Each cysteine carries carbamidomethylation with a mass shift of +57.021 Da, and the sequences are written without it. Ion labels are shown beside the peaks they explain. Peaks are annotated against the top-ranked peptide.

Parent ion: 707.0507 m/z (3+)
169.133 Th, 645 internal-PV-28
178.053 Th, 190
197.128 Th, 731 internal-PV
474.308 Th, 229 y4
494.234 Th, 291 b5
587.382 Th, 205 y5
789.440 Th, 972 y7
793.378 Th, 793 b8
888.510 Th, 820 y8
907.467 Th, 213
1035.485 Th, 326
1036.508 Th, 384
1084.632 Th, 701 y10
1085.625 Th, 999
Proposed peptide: DAHGILDALEPVVSDIVVTR 90%
Modified residues: none
Precursor mass error: -0.9 ppm
Explained intensity: 72%
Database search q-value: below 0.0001
Protein: Dihydrofolate synthase/folylpolyglutamate synthase (RAM_34460, A0A9R0P337)
Protein's organism: Amycolatopsis mediterranei
Precursor neutral mass: 2118.130 Da
Order not shown by the fragments: D1-I5, L6-A8, L9-E10, P11-V12, S14-D15, V17-R20

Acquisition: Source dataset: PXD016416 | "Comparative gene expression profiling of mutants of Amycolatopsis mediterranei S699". The sample comes from Amycolatopsis mediterranei S699. Conditions of this sample: material: cells. Peptides were generated by digestion with trypsin. Acquired on Q Exactive.